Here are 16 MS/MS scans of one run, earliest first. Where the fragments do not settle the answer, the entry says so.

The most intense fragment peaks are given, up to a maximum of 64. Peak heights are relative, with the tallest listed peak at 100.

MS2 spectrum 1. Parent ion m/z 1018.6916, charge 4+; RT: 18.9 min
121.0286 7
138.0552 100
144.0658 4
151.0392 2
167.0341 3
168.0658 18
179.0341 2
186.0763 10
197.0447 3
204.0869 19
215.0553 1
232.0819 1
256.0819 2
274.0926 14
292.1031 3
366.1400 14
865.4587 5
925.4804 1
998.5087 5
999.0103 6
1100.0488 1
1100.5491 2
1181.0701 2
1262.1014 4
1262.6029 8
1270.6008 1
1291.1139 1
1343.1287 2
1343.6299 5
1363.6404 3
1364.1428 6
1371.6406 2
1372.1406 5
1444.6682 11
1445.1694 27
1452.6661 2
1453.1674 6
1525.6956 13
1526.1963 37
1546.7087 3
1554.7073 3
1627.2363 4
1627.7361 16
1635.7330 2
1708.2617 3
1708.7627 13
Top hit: not identified
Neutral mass: 4070.737 Da

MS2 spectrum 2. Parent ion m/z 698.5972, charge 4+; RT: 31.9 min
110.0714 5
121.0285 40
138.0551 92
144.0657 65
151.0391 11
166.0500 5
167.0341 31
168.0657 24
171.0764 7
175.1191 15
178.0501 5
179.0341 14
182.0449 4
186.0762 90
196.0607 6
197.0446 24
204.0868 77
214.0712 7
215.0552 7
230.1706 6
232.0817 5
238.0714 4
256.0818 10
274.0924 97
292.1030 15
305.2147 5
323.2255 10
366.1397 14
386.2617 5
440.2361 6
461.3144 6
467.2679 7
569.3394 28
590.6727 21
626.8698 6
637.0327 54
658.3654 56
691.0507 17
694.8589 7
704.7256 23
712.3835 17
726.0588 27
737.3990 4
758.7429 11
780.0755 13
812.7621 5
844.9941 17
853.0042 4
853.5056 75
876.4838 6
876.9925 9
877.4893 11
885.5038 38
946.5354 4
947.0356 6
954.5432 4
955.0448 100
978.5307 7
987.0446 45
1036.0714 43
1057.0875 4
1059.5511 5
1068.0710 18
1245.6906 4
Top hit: unassigned
Neutral mass: 2790.360 Da

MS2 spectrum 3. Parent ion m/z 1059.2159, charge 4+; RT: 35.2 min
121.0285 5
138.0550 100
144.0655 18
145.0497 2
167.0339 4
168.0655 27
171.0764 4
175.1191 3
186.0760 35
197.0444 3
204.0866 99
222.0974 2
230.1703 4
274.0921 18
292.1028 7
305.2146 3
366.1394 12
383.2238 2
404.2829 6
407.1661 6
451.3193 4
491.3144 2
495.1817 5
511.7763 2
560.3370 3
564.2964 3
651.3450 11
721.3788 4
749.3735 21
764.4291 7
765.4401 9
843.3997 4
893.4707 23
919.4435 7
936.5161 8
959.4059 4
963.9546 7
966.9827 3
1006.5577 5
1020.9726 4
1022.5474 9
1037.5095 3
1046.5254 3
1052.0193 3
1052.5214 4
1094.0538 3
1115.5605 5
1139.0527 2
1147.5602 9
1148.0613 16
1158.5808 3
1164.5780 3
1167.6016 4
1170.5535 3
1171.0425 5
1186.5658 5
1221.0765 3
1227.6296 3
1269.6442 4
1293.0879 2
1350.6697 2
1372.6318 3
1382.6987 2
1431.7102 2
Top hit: none found
Neutral mass: 4232.834 Da

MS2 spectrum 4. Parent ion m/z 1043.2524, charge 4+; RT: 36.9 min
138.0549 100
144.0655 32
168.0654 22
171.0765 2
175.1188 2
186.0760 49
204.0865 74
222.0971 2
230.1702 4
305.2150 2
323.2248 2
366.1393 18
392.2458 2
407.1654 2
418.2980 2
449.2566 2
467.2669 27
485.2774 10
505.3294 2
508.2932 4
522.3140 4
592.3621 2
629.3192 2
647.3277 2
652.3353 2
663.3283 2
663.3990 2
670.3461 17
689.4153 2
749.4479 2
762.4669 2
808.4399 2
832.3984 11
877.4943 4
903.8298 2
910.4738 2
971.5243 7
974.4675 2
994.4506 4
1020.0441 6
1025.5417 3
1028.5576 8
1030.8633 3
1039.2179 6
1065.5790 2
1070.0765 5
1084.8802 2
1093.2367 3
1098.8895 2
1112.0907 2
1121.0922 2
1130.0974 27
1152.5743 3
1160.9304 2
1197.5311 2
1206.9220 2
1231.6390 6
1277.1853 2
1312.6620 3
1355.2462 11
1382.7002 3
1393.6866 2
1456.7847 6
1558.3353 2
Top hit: (tmtpro)-IAEAMLQTTTRPN(HexNAc4Hex4)QTPNSK(tmtpro)
Confidence in the match: 90%
Calculated monoisotopic mass: 4169.0064 Da
Share of listed intensity explained: 68%
Backbone bonds with an ion: 5 of 18
From protein: Proteoglycan 4 (PRG4, Q92954)
Position in protein: 1068-1086
Species: Homo sapiens
Neutral mass: 4168.980 Da
Residues the ladder does not order: A2-A4, M5-T10, R11-T15, P16-S18
Identified fragments: 138.05 (HexNAc fragment), 144.07 (HexNAc fragment), 168.07 (HexNAc-2H2O), 186.08 (HexNAc-H2O), 204.09 (HexNAc), 305.22 (whole tag), 366.14 (HexHexNAc), 418.30 (b1), 449.26 (y9^3), 689.42 (b4), 749.45 (y4), 903.83 (Y0^3), 971.52 (Y1^3), 1039.22 (Y2^3), 1093.24 (Y3^3), 1121.09 (b18-H2O^2), 1130.10 (b18^2), 1355.25 (Y0^2), 1456.78 (Y1^2), 1558.34 (Y2^2)

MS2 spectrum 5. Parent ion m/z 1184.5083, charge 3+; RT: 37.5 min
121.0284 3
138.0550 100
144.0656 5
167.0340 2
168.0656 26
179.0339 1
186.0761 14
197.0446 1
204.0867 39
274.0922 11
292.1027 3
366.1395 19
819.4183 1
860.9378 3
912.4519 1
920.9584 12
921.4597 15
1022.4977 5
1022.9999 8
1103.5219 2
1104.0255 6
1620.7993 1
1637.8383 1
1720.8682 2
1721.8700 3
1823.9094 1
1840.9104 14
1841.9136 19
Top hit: unknown
Neutral mass: 3550.503 Da

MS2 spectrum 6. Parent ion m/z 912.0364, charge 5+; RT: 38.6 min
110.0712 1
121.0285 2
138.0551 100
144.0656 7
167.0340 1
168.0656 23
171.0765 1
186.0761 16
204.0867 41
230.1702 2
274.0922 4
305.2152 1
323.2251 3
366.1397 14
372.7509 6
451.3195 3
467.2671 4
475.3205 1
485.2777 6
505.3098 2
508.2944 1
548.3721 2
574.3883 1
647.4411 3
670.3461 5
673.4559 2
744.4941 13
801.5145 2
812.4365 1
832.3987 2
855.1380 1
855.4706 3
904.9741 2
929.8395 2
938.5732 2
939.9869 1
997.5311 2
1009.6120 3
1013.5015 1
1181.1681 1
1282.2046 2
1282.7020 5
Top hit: unassigned
Neutral mass: 4555.146 Da

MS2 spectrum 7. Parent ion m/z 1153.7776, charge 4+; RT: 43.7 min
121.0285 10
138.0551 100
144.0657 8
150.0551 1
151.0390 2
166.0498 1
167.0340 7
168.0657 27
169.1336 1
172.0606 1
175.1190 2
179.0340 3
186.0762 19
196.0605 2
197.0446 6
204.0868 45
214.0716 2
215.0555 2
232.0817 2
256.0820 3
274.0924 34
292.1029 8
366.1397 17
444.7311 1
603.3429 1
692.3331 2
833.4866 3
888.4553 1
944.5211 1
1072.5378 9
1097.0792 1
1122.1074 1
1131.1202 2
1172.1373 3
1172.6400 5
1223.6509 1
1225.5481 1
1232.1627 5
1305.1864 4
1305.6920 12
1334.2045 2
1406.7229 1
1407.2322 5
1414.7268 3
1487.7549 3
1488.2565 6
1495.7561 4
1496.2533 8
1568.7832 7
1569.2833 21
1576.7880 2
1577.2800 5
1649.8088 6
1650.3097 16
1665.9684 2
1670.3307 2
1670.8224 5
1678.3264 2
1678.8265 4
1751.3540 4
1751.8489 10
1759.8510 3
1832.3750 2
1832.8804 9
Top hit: (tmtpro)-RAN(HexNAc4Hex5Fuc1NeuAc2)TSALAVPSPVSNSASAR as its M+1 isotope
Confidence in the match: 90%
Calculated monoisotopic mass: 4610.0560 Da
Share of listed intensity explained: 66%
Backbone bonds with an ion: 4 of 19
From protein: Laminin subunit beta-2 (LAMB2, P55268)
Position in protein: 1346-1365
Species: Homo sapiens
Neutral mass: 4611.081 Da (M+1 peak)
Residues the ladder does not order: R1-V9, P10-S11, P12-V13, S14-A19
Identified fragments: 138.06 (HexNAc fragment), 144.07 (HexNAc fragment), 168.07 (HexNAc-2H2O), 175.12 (y1), 186.08 (HexNAc-H2O), 204.09 (HexNAc), 274.09 (NeuAc-H2O), 292.10 (NeuAc), 366.14 (HexHexNAc), 444.73 (y9^2), 692.33 (y7), 888.46 (y9), 1072.54 (y11), 1232.16 (Y1^2), 1305.19 (Y1+Fuc^2), 1305.69 (Y1+Fuc^2 M+1), 1406.72 (Y2+Fuc^2), 1407.23 (Y2+Fuc^2 M+1), 1414.73 (Y3^2), 1495.76 (Y4^2), 1496.25 (Y4^2 M+1), 1576.79 (Y5^2), 1577.28 (Y5^2 M+1)

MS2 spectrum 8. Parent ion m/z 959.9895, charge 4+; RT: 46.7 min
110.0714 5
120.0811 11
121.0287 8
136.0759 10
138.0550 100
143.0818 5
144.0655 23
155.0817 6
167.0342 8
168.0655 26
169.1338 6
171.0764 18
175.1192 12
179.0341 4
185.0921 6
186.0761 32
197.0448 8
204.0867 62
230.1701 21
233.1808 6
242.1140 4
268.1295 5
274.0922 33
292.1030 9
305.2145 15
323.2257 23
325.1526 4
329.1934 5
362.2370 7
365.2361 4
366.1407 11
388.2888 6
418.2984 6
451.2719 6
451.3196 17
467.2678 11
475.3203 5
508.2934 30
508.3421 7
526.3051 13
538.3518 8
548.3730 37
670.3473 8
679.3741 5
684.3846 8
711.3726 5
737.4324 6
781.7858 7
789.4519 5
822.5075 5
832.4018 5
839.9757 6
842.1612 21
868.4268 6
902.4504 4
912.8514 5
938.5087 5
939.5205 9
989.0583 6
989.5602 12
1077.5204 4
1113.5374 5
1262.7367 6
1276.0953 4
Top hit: (tmtpro)-C(cam)VQK(tmtpro)ENPLT(O-HexNAc2Hex2NeuAc2)QAVPK(tmtpro)
Confidence in the match: 90%
Calculated monoisotopic mass: 3835.9217 Da
Share of listed intensity explained: 55%
Backbone bonds with an ion: 6 of 13
From protein: Complement component C7 (C7, P10643)
Position in protein: 688-701
Species: Homo sapiens
Neutral mass: 3835.929 Da
Residues the ladder does not order: C1-N6, P7-L8, Q10-A11
Identified fragments: 138.06 (HexNAc fragment), 144.07 (HexNAc fragment), 168.07 (HexNAc-2H2O), 186.08 (HexNAc-H2O), 204.09 (HexNAc), 274.09 (NeuAc-H2O), 292.10 (NeuAc), 305.21 (whole tag), 366.14 (HexHexNAc), 451.32 (y1), 548.37 (y2), 684.38 (b6^2), 789.45 (b8^2), 839.98 (b9^2), 842.16 (Y0^3), 939.52 (b11^2), 989.06 (b12^2), 989.56 (b12^2 M+1), 1262.74 (Y0^2)

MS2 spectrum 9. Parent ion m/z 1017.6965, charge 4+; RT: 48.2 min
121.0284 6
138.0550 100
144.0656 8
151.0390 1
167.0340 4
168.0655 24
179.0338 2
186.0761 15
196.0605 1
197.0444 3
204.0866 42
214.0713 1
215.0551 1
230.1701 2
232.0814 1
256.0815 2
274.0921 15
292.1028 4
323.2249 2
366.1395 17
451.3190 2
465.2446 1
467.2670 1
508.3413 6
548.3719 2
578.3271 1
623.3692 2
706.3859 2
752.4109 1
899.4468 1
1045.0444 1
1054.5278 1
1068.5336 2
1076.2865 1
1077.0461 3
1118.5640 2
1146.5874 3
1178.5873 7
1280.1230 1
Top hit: unknown
Neutral mass: 4066.757 Da

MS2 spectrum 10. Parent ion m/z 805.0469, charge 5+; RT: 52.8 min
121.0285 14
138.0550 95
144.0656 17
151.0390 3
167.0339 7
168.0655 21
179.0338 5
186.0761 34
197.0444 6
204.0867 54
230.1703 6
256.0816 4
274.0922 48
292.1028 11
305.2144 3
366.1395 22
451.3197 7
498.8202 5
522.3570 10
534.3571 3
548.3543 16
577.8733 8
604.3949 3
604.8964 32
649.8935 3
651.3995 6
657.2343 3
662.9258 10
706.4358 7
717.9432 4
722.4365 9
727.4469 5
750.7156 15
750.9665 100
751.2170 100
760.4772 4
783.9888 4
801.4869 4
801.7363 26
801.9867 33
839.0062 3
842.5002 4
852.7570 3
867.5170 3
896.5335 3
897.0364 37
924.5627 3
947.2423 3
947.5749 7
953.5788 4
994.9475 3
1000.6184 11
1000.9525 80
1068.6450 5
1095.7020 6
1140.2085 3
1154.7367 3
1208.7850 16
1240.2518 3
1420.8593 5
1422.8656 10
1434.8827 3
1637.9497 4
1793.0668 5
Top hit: none found
Neutral mass: 4020.198 Da

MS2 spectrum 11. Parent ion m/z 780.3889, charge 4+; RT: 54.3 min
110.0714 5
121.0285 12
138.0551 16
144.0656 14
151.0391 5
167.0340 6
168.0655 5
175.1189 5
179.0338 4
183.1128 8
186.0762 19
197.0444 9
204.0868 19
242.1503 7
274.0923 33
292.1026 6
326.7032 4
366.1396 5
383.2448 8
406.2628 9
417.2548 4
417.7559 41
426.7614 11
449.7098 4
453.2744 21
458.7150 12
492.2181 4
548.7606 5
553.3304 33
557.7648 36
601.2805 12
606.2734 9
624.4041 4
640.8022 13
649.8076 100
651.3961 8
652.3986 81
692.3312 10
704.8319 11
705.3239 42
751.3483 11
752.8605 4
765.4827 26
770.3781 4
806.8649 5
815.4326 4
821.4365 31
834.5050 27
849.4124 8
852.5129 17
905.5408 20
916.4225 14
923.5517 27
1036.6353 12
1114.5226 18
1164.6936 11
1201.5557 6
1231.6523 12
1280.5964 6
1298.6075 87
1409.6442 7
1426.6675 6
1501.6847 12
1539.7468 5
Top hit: (tmtpro)-TFVLSALQPSPTHSSSNTQR with O-linked sugar of composition HexNAc1Hex1NeuAc1 (+656.228 Da) (unlocalised)
Confidence in the match: 90%
Neutral mass: 3117.526 Da
Identified fragments: 110.07 (immonium H), 138.06 (HexNAc fragment), 144.07 (HexNAc fragment), 168.07 (HexNAc-2H2O), 175.12 (y1), 186.08 (HexNAc-H2O), 204.09 (HexNAc), 242.15 (internal LQ), 274.09 (NeuAc-H2O), 292.10 (NeuAc), 366.14 (HexHexNAc), 406.26 (b1), 449.71 (y8-H2O^2), 458.72 (y8^2), 548.76 (y10-H2O^2), 553.33 (b2), 557.76 (y10^2), 601.28 (y11^2), 624.40 (a3), 640.80 (y12-H2O^2), 649.81 (y12^2), 652.40 (b3), 692.33 (y6), 704.83 (y13-H2O^2), 705.32 (y13-NH3^2), 765.48 (b4), 770.38 (y14^2), 821.44 (Y0^3), 834.51 (b5-H2O), 849.41 (y16^2), 852.51 (b5), 905.54 (b6-H2O), 916.42 (y8), 923.55 (b6), 1036.64 (b7), 1114.52 (y10), 1164.69 (b8), 1201.56 (y11), 1231.65 (Y0^2), 1280.60 (y12-H2O), 1298.61 (y12), 1409.64 (y13-NH3), 1426.67 (y13), 1539.75 (y14)

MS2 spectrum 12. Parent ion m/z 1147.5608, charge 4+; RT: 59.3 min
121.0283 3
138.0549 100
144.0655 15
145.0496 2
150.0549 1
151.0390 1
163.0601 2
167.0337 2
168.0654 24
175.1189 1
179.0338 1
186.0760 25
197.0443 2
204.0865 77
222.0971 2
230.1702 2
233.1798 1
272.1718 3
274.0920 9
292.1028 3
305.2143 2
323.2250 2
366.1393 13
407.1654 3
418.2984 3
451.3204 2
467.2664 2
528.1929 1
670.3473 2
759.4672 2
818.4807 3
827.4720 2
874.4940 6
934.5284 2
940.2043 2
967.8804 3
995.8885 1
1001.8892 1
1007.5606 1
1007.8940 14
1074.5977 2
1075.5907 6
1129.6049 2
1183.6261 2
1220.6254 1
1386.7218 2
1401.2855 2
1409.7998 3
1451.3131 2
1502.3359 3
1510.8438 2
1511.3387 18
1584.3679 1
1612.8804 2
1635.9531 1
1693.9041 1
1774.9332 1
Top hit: no reliable match
Neutral mass: 4586.214 Da

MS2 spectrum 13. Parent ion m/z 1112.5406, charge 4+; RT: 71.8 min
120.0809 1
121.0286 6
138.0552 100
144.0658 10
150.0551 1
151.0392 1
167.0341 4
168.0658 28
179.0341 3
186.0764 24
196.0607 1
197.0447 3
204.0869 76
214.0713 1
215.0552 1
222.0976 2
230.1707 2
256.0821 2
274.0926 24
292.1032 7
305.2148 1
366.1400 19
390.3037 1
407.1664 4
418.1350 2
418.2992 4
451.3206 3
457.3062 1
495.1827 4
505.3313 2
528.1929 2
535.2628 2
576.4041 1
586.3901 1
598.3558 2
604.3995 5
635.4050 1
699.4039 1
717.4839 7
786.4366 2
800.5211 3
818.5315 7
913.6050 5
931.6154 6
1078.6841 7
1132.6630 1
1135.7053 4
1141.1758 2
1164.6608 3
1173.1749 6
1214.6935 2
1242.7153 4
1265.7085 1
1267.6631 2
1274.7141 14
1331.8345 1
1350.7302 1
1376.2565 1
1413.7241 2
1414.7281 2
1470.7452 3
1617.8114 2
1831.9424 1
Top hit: (tmtpro)-ISVITIFGPVNNSTM(ox)K(tmtpro) with an N-glycan of about 2102 Da, composition not settled
Confidence in the match: 90%
Neutral mass: 4446.133 Da
Identified fragments: 120.08 (immonium F), 138.06 (HexNAc fragment), 144.07 (HexNAc fragment), 168.07 (HexNAc-2H2O), 186.08 (HexNAc-H2O), 204.09 (HexNAc), 305.21 (whole tag), 366.14 (HexHexNAc), 390.30 (a1), 418.30 (b1), 451.32 (y1), 505.33 (b2), 528.19 (Hex2HexNAc), 576.40 (a3), 586.39 (b3-H2O), 598.36 (y2), 604.40 (b3), 635.41 (y3-CH4SO), 699.40 (y3), 717.48 (b4), 786.44 (y4), 800.52 (b5-H2O), 818.53 (b5), 913.61 (b6-H2O), 931.62 (b6), 1078.68 (b7), 1135.71 (b8), 1173.17 (Y0^2), 1267.66 (y9), 1274.71 (Y1^2), 1331.83 (b10), 1350.73 (y10-CH4SO), 1376.26 (Y2^2), 1414.73 (y10)

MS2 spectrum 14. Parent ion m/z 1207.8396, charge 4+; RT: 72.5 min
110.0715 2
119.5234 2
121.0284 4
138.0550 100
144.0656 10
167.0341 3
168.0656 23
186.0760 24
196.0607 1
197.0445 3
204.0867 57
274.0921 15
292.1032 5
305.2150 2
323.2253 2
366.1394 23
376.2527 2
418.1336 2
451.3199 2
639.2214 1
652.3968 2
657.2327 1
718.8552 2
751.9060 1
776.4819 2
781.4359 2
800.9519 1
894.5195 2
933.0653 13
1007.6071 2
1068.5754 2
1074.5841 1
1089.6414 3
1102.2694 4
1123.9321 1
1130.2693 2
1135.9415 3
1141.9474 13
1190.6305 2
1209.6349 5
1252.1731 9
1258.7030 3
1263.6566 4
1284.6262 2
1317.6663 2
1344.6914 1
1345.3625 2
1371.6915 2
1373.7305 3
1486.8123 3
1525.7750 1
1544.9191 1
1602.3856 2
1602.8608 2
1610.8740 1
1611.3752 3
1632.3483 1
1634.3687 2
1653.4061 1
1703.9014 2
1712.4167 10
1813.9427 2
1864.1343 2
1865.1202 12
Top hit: (tmtpro)-AFENVTDLQWLILDHNLLENSK(tmtpro) plus an N-glycan near 1607 Da; its composition is open, taking the precursor as the M+1 isotope peak
Confidence in the match: 90%
Neutral mass: 4827.329 Da
Identified fragments: 110.07 (immonium H), 138.06 (HexNAc fragment), 144.07 (HexNAc fragment), 168.07 (HexNAc-2H2O), 186.08 (HexNAc-H2O), 204.09 (HexNAc), 305.22 (whole tag), 366.14 (HexHexNAc), 376.25 (b1), 451.32 (y1), 652.40 (y3), 781.44 (y4), 894.52 (y5), 1007.61 (y6), 1141.95 (Y1^3), 1190.63 (Y1+Fuc^3), 1209.63 (Y2^3), 1258.70 (y8), 1263.66 (Y3^3), 1317.67 (Y4^3), 1371.69 (Y5^3), 1373.73 (y9), 1486.81 (y10), 1610.87 (Y0^2), 1611.38 (Y0^2 M+1), 1712.42 (Y1^2), 1813.94 (Y2^2)

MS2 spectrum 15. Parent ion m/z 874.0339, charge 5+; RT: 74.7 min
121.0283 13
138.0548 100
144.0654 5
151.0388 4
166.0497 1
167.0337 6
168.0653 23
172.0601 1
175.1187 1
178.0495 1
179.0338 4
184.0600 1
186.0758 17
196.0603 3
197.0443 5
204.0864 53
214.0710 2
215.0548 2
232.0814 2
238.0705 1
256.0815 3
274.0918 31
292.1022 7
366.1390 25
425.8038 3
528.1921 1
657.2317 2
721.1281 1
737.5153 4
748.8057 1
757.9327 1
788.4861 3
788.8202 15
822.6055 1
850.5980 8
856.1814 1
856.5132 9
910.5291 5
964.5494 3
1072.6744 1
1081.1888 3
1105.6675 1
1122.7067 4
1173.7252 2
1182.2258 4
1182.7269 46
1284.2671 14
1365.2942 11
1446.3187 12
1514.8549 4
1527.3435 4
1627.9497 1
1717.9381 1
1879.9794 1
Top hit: (tmtpro)-K(tmtpro)LPPGLLAN(HexNAc4Hex5NeuAc2)FTLLR
Confidence in the match: 90%
Calculated monoisotopic mass: 4365.1368 Da
Share of listed intensity explained: 84%
Backbone bonds with an ion: 3 of 13
From protein: Leucine-rich alpha-2-glycoprotein (LRG1, P02750)
Position in protein: 178-191
Species: Homo sapiens
Neutral mass: 4365.133 Da
Residues the ladder does not order: P3-L13
Identified fragments: 138.05 (HexNAc fragment), 144.07 (HexNAc fragment), 168.07 (HexNAc-2H2O), 175.12 (y1), 186.08 (HexNAc-H2O), 204.09 (HexNAc), 274.09 (NeuAc-H2O), 292.10 (NeuAc), 366.14 (HexHexNAc), 425.80 (b2^2), 528.19 (Hex2HexNAc), 657.23 (HexHexNAcNeuAc), 721.13 (Y0^3), 737.52 (b1), 788.82 (Y1^3), 822.61 (a2), 850.60 (b2), 856.51 (Y2^3), 910.53 (Y3^3), 964.55 (Y4^3), 1081.19 (Y0^2), 1182.73 (Y1^2), 1284.27 (Y2^2), 1365.29 (Y3^2), 1446.32 (Y4^2), 1527.34 (Y5^2)

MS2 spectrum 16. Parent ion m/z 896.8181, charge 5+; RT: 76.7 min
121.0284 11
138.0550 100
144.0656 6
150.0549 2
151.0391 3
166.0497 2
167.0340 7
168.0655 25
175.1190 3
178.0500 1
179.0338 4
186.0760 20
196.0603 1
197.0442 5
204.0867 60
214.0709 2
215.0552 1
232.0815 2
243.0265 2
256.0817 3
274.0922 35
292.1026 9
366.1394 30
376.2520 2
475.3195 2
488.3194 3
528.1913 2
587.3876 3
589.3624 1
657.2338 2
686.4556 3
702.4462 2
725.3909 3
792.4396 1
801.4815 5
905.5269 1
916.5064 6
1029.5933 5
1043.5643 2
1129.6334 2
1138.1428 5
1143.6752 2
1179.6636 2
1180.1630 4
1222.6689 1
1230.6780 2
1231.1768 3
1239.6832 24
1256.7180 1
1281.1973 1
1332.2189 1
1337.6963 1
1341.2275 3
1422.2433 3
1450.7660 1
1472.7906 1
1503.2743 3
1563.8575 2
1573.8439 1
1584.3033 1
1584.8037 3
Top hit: (tmtpro)-AVN(HexNAc4Hex5NeuAc2)ITSENLIDDVVSLIR
Confidence in the match: 90%
Calculated monoisotopic mass: 4479.0480 Da
Share of listed intensity explained: 83%
Backbone bonds with an ion: 13 of 17
From protein: Complement component C9 (C9, P02748)
Position in protein: 413-430
Species: Homo sapiens
Neutral mass: 4479.054 Da
Residues the ladder does not order: S6-E7, N8-L9, S15-I17
Identified fragments: 138.06 (HexNAc fragment), 144.07 (HexNAc fragment), 168.07 (HexNAc-2H2O), 175.12 (y1), 186.08 (HexNAc-H2O), 204.09 (HexNAc), 274.09 (NeuAc-H2O), 292.10 (NeuAc), 366.14 (HexHexNAc), 376.25 (b1), 475.32 (b2), 488.32 (y4), 528.19 (Hex2HexNAc), 587.39 (y5), 589.36 (b3), 657.23 (HexHexNAcNeuAc), 686.46 (y6), 702.45 (b4), 801.48 (y7), 916.51 (y8), 1029.59 (y9), 1138.14 (Y0^2), 1239.68 (y11-NH3), 1256.72 (y11), 1341.23 (Y2^2), 1422.24 (Y3^2), 1472.79 (y13), 1503.27 (Y4^2), 1573.84 (y14), 1584.30 (Y5^2), 1584.80 (Y5^2 M+1)

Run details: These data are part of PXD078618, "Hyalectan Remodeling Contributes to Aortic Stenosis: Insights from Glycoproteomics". Taxon: Homo sapiens. Experimental condition: material: aortic valve leaflet; extract: guanidine HCl extract, glycopeptide enriched (HILIC-Z); multiplexed groups: control valve, noncalcified and calcified regions of diseased valve, pooled reference. Digestion was done with trypsin. Spectra from Orbitrap Ascend, fragmentation method HCD.